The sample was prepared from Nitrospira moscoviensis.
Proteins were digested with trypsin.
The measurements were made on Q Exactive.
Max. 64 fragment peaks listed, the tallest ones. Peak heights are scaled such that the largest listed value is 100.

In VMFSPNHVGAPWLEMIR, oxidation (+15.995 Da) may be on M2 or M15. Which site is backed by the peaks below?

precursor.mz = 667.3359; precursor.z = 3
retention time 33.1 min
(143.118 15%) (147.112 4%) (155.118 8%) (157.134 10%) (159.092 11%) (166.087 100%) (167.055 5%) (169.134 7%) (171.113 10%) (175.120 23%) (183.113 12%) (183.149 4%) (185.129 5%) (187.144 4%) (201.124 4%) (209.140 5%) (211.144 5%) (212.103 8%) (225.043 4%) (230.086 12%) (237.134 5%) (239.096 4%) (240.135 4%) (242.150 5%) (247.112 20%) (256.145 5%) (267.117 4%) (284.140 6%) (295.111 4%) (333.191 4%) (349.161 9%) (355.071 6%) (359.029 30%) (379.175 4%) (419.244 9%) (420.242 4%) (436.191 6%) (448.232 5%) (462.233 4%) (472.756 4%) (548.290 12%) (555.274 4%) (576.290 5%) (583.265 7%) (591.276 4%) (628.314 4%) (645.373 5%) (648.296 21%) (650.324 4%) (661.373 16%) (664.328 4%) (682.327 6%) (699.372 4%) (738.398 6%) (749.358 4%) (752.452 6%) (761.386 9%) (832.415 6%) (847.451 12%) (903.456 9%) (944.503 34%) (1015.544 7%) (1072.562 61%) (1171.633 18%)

The modification resides on M2; written in full, VM(+15.99)FSPNHVGAPWLEMIR. b2 at 247.112, y7 at 944.503 and y9 at 1072.562 can be matched with the modification on M2, but not with it on M15.

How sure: very strong, 99%
Annotated peaks: 159.09 imm W, 175.12 y1, 183.11 b2-CH4SO, 247.11 b2, 349.16 internal PNH, 419.24 y3, 448.23 internal PNHV, 472.76 y7++, 548.29 y4, 576.29 internal PNHVGA, 628.31 b6-CH4SO, 661.37 y5, 847.45 y6, 944.50 y7, 1015.54 y8, 1072.56 y9, 1171.63 y10